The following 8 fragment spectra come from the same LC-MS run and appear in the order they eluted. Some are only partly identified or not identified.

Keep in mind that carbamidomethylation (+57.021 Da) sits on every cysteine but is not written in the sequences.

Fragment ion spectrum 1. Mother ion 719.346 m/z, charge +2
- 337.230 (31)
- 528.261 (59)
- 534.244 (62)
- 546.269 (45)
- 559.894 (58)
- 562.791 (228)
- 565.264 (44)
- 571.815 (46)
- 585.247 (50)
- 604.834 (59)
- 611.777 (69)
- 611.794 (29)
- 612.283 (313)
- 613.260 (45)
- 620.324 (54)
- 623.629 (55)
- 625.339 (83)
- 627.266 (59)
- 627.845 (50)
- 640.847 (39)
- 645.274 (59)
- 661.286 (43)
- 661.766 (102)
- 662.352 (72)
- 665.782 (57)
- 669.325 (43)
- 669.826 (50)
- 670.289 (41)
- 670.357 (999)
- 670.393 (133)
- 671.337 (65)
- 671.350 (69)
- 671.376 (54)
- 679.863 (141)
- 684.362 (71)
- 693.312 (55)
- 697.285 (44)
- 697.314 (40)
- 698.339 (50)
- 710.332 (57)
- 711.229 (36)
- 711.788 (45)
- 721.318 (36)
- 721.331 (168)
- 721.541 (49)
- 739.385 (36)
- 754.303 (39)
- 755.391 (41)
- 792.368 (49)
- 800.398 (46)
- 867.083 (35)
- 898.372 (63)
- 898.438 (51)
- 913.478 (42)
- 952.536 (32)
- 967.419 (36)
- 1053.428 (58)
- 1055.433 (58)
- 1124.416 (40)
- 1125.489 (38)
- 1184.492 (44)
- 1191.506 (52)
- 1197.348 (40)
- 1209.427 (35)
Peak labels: y10-H3PO4^2 at 562.791 | y4 at 585.247 | y10^2 at 611.777 | prec-H3PO4^2 at 670.357 | prec-H2O^2 at 710.332 | y7-H3PO4 at 800.398 | y7 at 898.372 | y8-H3PO4 at 913.478 | y9 at 1125.489
Proposed peptides:
1) SKPNLPSESRS[Phospho]R: 35%
2) SKPNLPSES[Phospho]RSR: 30%
3) SKPNLPS[Phospho]ESRSR: 25%
Positional isomers that this scan does not fully resolve.

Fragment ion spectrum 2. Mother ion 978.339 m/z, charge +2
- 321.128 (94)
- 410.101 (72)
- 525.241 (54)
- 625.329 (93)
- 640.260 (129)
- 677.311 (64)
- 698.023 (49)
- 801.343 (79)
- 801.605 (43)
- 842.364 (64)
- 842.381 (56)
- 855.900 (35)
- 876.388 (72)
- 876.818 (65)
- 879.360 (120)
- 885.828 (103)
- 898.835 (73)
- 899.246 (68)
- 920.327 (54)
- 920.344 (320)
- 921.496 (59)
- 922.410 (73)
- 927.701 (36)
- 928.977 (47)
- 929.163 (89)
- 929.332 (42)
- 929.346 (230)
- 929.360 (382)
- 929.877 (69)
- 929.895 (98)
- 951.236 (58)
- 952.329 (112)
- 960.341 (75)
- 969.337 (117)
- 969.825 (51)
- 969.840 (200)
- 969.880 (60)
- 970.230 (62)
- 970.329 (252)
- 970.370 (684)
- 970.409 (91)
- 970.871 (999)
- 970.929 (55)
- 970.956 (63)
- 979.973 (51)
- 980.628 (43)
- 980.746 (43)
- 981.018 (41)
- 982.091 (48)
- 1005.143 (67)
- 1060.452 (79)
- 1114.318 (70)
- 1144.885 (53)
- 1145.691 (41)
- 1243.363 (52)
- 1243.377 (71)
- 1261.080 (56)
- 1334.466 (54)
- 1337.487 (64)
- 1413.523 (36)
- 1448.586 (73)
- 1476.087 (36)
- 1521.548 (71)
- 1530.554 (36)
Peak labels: b4-H2O at 321.128 | y3 at 410.101 | b6 at 525.241 | b9 at 842.364 | b17-H3PO4^2 at 876.818 | prec-H3PO4^2 at 929.346 | prec-H2O^2 at 969.337 | prec-NH3^2 at 969.825 | prec-H2O^2 M+1 at 969.840 | y9 at 1114.318 | y10 at 1243.363 | b15-H3PO4 at 1448.586
Proposed peptides:
1) GGHSSVSTESES[Phospho]SSFHS[Phospho]S: 25%
2) GGHSSVSTES[Phospho]ESSSFHS[Phospho]S: 25%
3) GGHSSVSTESESS[Phospho]SFHS[Phospho]S: 15%
4) GGHSSVSTESESSS[Phospho]FHS[Phospho]S: 15%
Positional isomers that this scan does not fully resolve.

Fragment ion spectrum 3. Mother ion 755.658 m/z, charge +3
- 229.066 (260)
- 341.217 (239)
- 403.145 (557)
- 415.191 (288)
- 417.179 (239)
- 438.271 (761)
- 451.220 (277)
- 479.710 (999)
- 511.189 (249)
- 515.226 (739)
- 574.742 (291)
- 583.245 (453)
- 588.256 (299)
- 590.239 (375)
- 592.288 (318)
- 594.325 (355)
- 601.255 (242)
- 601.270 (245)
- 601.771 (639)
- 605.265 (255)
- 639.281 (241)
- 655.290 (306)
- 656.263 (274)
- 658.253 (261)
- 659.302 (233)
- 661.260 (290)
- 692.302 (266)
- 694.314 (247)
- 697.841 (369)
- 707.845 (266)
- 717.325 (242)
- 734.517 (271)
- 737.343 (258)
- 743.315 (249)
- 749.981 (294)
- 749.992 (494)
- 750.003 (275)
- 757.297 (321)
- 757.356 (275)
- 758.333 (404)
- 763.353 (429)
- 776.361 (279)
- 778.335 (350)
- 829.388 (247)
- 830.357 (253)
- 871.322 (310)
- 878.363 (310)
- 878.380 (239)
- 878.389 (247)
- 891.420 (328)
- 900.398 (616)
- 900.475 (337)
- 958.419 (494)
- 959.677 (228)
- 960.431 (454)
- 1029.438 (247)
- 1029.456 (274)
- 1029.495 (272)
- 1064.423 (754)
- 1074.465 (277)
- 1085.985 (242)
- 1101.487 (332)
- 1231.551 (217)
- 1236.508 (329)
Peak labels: y3 at 341.217 | TGED internal at 403.145 | b7^2 at 415.191 | y4 at 438.271 | b8^2 at 479.710 | b9^2 at 515.226 | y11^2 at 583.245 | y6-H3PO4 at 594.325 | b11^2 at 601.270 | y5 at 605.265 | y6 at 692.302 | b13^2 at 694.314 | b14-NH3^2 at 743.315 | prec-NH3^3 at 749.981 | b6 at 758.333 | y7 at 763.353 | b15-H2O^2 at 778.335 | y8 at 878.363 | b8 at 958.419 | b9 at 1029.456 | y10 at 1064.423 | y12 at 1236.508
Proposed peptides:
1) [Acetyl]-SDEREVAEAATGEDASS[Phospho]PPPK: 90%
2) [Acetyl]-SDEREVAEAATGEDAS[Phospho]SPPPK: 5%
Positional isomers that this scan does not fully resolve.

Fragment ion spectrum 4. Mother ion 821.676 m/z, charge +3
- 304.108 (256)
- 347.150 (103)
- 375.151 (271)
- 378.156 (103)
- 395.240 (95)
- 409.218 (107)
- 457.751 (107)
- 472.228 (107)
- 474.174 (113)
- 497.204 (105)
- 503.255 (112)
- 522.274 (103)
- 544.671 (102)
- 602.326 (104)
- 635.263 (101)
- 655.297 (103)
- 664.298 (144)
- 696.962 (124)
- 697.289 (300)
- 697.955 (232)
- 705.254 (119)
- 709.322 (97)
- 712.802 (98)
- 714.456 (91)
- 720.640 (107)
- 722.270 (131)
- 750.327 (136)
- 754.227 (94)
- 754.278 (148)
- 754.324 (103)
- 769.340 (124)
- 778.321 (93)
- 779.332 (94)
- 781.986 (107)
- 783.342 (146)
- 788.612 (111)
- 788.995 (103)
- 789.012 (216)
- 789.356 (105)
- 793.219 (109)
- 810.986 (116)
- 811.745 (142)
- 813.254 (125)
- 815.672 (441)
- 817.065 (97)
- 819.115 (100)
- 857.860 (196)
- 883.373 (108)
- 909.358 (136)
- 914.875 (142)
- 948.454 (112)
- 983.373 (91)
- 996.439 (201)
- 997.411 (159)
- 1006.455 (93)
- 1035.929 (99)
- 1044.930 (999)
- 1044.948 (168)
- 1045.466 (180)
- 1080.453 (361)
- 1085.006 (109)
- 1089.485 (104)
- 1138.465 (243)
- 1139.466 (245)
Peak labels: b3 at 304.108 | b4 at 375.151 | b6 at 635.263 | y19^3 at 720.640 | y7-NH3 at 769.340 | y13^2 at 778.321 | prec-H3PO4^3 at 789.012 | prec-H2O^3 at 815.672 | y16^2 at 914.875 | y18-H2O^2 at 1035.929 | y18^2 at 1044.930 | y19^2 at 1080.453
Proposed peptides:
1) TSDAPYDSADDWSEHIS[Phospho]SSGKK: 20%
2) TSDAPYDSADDWS[Phospho]EHISSSGKK: 10%
3) TSDAPYDSADDWSEHISS[Phospho]SGKK: 10%
4) TSDAPYDSADDWSEHISSS[Phospho]GKK: 10%
Positional isomers that this scan does not fully resolve.

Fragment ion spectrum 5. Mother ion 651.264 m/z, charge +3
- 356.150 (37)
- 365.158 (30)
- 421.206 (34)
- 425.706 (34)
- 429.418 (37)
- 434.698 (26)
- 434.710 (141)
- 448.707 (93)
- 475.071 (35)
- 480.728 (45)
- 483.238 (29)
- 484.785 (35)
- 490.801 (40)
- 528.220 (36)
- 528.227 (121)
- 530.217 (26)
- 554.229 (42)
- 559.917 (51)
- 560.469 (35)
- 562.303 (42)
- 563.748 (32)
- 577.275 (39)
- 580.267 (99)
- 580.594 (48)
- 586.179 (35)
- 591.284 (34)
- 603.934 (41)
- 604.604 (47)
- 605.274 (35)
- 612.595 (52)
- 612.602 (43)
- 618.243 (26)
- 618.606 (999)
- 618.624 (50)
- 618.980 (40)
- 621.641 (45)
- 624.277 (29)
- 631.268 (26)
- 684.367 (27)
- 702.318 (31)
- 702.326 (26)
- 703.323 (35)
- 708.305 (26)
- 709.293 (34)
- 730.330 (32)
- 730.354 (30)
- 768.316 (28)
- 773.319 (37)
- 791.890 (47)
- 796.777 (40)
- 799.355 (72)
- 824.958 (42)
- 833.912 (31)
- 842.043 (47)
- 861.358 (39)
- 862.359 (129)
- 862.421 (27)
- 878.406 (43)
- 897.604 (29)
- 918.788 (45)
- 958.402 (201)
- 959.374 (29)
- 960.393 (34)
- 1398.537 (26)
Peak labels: y3-H2O at 421.206 | b8-H3PO4^2 at 448.707 | y8^2 at 528.227 | b4 at 530.217 | prec-H3PO4^3 at 618.606 | b5 at 631.268 | b12-H3PO4^2 at 708.305 | b6 at 730.330 | b7-H3PO4 at 799.355 | y6 at 861.358 | y7 at 958.402 | b11 at 1398.537
Proposed peptides:
1) DERETVS[Phospho]PPCFDEYK: 99%

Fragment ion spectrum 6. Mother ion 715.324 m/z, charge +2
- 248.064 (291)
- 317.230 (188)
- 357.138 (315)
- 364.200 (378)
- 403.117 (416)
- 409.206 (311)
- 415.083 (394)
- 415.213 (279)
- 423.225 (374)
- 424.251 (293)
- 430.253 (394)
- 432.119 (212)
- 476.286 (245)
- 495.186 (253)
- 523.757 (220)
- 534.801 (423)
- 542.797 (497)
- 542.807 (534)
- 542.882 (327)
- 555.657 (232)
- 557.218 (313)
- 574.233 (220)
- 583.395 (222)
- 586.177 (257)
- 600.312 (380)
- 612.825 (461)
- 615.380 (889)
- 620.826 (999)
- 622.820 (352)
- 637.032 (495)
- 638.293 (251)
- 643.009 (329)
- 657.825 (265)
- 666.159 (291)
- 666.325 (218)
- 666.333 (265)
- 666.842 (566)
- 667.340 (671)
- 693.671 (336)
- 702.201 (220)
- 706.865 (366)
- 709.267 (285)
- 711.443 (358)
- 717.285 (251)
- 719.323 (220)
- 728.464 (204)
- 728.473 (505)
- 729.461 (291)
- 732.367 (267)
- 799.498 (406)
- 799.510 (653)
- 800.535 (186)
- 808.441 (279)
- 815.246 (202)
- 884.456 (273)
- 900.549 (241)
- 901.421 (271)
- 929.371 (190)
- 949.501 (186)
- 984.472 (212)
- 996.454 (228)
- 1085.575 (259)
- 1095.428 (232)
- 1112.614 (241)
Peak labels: b4-H3PO4 at 432.119 | y11-H3PO4^2 at 542.807 | y6 at 615.380 | y12-H3PO4^2 at 622.820 | prec-H3PO4^2 at 666.333 | y7-NH3 at 711.443 | b7-H3PO4 at 717.285 | y7 at 728.464 | y8 at 799.498 | y9 at 900.549 | b10-H2O at 1095.428
Proposed peptides:
1) SCS[Phospho]DTALNAIVAK: 80%
2) S[Phospho]CSDTALNAIVAK: 15%
Positional isomers that this scan does not fully resolve.

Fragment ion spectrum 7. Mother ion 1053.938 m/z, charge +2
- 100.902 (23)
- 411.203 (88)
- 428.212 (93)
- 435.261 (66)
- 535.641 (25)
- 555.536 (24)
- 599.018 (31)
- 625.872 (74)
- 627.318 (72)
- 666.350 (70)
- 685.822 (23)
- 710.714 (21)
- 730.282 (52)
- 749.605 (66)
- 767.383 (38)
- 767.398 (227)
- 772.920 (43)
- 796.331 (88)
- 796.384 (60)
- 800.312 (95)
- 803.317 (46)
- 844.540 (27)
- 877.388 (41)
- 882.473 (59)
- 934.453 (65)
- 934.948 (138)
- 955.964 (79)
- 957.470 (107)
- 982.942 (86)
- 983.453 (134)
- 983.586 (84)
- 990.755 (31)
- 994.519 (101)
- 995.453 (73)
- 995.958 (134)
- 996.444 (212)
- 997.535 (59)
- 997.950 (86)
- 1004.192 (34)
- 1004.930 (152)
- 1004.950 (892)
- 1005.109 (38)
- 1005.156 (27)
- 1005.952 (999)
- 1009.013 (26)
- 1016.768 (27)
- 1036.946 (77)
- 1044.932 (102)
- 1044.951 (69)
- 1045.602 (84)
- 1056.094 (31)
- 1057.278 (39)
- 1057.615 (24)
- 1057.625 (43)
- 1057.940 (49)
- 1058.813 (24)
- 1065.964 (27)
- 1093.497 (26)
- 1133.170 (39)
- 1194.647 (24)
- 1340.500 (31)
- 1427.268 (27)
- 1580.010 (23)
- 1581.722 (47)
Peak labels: b4-H3PO4 at 428.212 | y6 at 666.350 | b6 at 730.282 | y7 at 767.398 | y9 at 994.519 | prec-H3PO4^2 at 1004.950 | prec-H2O^2 at 1044.932
Proposed peptides:
1) KETS[Phospho]FGSS[Phospho]ENITMTSLSK: 45%
2) KETS[Phospho]FGS[Phospho]SENITMTSLSK: 30%
3) KET[Phospho]SFGSS[Phospho]ENITMTSLSK: 10%
4) KET[Phospho]SFGS[Phospho]SENITMTSLSK: 5%
Positional isomers that this scan does not fully resolve.

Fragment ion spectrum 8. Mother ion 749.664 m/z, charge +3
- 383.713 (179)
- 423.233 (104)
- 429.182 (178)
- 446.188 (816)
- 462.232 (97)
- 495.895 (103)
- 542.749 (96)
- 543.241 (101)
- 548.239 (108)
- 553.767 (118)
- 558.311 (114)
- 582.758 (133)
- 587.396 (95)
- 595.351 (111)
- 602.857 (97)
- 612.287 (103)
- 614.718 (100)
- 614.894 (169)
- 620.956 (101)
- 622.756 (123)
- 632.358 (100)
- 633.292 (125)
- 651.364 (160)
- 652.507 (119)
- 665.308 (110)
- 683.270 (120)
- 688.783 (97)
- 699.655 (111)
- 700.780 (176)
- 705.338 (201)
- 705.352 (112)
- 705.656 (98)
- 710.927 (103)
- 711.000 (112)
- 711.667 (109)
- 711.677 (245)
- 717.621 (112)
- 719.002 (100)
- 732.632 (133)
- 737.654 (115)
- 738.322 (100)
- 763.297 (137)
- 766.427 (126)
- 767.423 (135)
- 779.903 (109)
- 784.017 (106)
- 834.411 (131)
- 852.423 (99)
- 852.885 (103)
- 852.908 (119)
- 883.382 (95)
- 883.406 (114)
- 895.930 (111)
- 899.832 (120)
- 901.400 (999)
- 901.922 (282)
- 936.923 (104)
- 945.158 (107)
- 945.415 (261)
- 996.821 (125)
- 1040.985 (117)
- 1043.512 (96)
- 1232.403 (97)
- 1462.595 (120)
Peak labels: y6^2 at 383.713 | y3 at 423.233 | b5 at 446.188 | b6 at 543.241 | y10^2 at 582.758 | y5-H2O at 651.364 | y6 at 766.427 | y17-H3PO4^2 at 895.930 | y16^2 at 901.400 | y13-NH3 at 1462.595
Proposed peptides:
1) GTEASPPQNNSGSSS[Phospho]PVFTFR: 60%
2) GTEASPPQNNSGS[Phospho]SSPVFTFR: 15%
3) GTEASPPQNNSGSS[Phospho]SPVFTFR: 10%
Positional isomers that this scan does not fully resolve.

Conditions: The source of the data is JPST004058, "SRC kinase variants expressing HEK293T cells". Source species: Homo sapiens. Sample conditions: strain: HEK293T; material: cell lysate; extract: TiO2 phosphopeptide enrichment; genotype: GFP only (control). The peptides result from digestion with trypsin.